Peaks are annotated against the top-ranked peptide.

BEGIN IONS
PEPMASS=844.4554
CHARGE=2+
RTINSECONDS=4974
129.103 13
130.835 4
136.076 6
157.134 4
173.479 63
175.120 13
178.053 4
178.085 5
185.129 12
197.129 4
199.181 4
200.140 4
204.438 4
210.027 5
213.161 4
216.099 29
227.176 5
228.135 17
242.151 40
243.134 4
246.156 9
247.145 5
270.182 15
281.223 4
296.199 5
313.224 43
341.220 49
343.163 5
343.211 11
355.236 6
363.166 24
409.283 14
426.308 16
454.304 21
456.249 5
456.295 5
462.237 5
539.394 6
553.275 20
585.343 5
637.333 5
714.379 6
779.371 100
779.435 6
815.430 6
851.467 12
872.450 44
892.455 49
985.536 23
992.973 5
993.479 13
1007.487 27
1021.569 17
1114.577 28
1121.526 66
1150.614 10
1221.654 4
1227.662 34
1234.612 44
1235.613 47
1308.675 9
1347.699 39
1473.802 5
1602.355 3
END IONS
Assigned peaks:
175.120 y1
553.275 y4
779.371 y6
892.455 y7
1007.487 y8
1121.526 y9
1234.612 y10
1347.699 y11
185.129 b2
242.151 b3
341.220 b4
454.304 b5
779.435 b8-NH3
157.134 a2
313.224 a4
426.308 a5
199.181 int(LL-CO)
200.140 int(LN-CO)
213.161 int(VL)
227.176 int(LL)
228.135 int(LN)
270.182 int(GVL)
343.163 int(LND)
456.249 int(LLND)
136.076 Y immonium
1235.613 y10 13C
Putative peptide: LAGVLLNDLPESYQR
Chance of being right: 0.99
Mods: none | Calculated monoisotopic mass: 1686.8941 Da | Error: +1.3 ppm | Bonds covered: 10 of 14 | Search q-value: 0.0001

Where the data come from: organism=Nitratidesulfovibrio vulgaris str. Hildenborough. The sample: strain: Hildenborough DSM 644; material: whole cell pellet; treatment: no sulfamethoxazole; dose: 0 µM; medium: hydrogen, acetate, sulfate; time: day 31, late stationary phase; extract: tryptic digest of crude extract. The proteins had been digested by trypsin. The instrument was Orbitrap Fusion, and the fragmentation method was HCD.